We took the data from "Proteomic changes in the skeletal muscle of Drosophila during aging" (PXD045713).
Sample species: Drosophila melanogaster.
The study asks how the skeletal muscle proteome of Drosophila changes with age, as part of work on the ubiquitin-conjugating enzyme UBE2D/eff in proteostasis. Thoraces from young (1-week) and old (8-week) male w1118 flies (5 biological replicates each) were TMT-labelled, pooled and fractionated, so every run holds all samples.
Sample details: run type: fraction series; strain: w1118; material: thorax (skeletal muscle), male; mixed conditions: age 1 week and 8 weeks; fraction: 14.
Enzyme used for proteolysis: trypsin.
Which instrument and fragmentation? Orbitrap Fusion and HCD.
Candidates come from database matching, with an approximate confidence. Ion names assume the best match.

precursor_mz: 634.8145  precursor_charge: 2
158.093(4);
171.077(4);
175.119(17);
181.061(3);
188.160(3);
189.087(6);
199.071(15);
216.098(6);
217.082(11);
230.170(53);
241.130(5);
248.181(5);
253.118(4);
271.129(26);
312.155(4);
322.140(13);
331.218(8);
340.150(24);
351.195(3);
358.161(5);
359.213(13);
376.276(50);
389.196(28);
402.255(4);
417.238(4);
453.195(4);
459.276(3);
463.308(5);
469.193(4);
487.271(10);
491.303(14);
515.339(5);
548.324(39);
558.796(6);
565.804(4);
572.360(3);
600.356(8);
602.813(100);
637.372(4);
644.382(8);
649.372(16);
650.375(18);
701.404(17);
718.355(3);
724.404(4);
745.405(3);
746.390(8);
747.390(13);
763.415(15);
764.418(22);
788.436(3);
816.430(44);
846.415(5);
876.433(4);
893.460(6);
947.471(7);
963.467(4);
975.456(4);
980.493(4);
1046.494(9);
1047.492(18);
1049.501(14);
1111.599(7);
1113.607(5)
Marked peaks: {"158.093": "y1-NH3", "175.119": "y1", "230.170": "intact tag", "331.218": "a1", "359.213": "b1", "389.196": "y3-CH4SO", "453.195": "y3", "459.276": "a2", "487.271": "b2", "572.360": "a3", "600.356": "b3", "602.813": "prec-CH4SO++", "701.404": "b4", "718.355": "y6-CH4SO", "788.436": "a5", "816.430": "b5", "846.415": "y7-CH4SO", "947.471": "b6"}
Top hit: (tmt)-EQLTDMM(ox)R 65% / (tmt)-EQLTDM(ox)MR 30%
The fragments leave the site open.
From protein: GH01724p (p47, Q7K3Z3)
Residues: 149-156